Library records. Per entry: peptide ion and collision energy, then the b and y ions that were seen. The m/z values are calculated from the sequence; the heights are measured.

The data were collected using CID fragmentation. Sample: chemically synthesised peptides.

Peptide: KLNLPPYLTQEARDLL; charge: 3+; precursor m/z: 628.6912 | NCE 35
235.160   1 (b4^2+),
242.186   1 (b2),
245.186   1 (y2),
283.687   1 (b5^2+),
332.213   1 (b6^2+),
356.229   1 (b3),
358.701   1 (y6^2+),
360.213   1 (y3),
413.745   1 (b7^2+),
422.730   1 (y7^2+),
469.313   5 (b4),
470.287   3 (b8^2+),
473.254   2 (y8^2+),
516.314   2 (y4),
520.811   4 (b9^2+),
529.796   1 (y9^2+),
566.366   1 (b5),
584.840   17 (b10^2+),
587.351   5 (y5),
611.327   1 (y10^2+),
649.361   5 (b11^2+),
659.854   1 (y11^2+),
663.419   1 (b6),
684.880   2 (b12^2+),
708.380   5 (y12^2+),
716.394   5 (y6),
762.930   8 (b13^2+),
764.922   1 (y13^2+),
820.444   70 (b14^2+),
826.482   3 (b7),
844.452   2 (y7),
876.986   100 (b15^2+),
878.486   3 (y15^2+),
939.566   3 (b8),
945.500   1 (y8),
1040.614   1 (b9),
1058.584   1 (y9),
1168.672   1 (b10),
1297.715   1 (b11)

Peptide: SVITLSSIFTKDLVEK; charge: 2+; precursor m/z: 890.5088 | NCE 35
276.155   5 (y2),
300.192   4 (b3),
375.224   8 (y3),
401.239   10 (b4),
488.308   25 (y4),
490.277   1 (y8^2+),
514.324   4 (b5),
589.345   2 (b11^2+),
590.335   4 (y10^2+),
601.356   8 (b6),
603.335   18 (y5),
633.851   7 (y11^2+),
646.858   11 (b12^2+),
688.388   4 (b7),
690.393   12 (y12^2+),
703.401   5 (b13^2+),
731.430   28 (y6),
740.917   55 (y13^2+),
752.935   6 (b14^2+),
797.459   58 (y14^2+),
801.472   8 (b8),
817.456   8 (b15^2+),
832.477   36 (y7),
948.540   7 (b9),
979.546   100 (y8),
1049.588   7 (b10),
1092.630   43 (y9),
1177.683   2 (b11),
1179.662   54 (y10),
1266.694   98 (y11),
1292.710   48 (b12),
1379.778   19 (y12),
1405.794   23 (b13),
1480.826   27 (y13),
1504.862   25 (b14),
1593.910   4 (y14),
1633.905   14 (b15)

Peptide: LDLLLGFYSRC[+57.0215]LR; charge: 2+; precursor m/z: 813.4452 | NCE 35
229.118   1 (b2),
288.203   1 (y2),
342.202   4 (b3),
448.234   2 (y3),
455.286   2 (b4),
501.253   1 (y7^2+),
529.764   1 (y8^2+),
568.370   1 (b5),
586.306   1 (y9^2+),
604.335   1 (y4),
625.392   1 (b6),
642.848   1 (y10^2+),
669.847   1 (b11^2+),
691.367   1 (y5),
699.390   100 (y11^2+),
726.389   1 (b12^2+),
772.460   1 (b7),
854.430   1 (y6),
935.524   1 (b8),
1001.499   1 (y7),
1022.556   1 (b9),
1058.520   1 (y8),
1171.604   1 (y9),
1178.657   2 (b10),
1284.688   1 (y10),
1338.688   1 (b11),
1451.771   3 (b12)

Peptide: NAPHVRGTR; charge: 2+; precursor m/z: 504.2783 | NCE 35
175.119   14 (y1),
186.087   5 (b2),
210.603   1 (b4^2+),
245.148   2 (y4^2+),
260.137   6 (b5^2+),
276.167   12 (y2),
283.140   3 (b3),
333.188   24 (y3),
338.188   2 (b6^2+),
363.212   5 (y6^2+),
366.699   2 (b7^2+),
411.738   100 (y7^2+),
417.222   7 (b8^2+),
420.199   4 (b4),
447.257   19 (y8^2+),
489.289   13 (y4),
519.267   4 (b5),
588.358   5 (y5),
675.369   9 (b6),
725.417   3 (y6),
732.390   3 (b7),
822.469   9 (y7),
833.438   15 (b8),
893.506   2 (y8)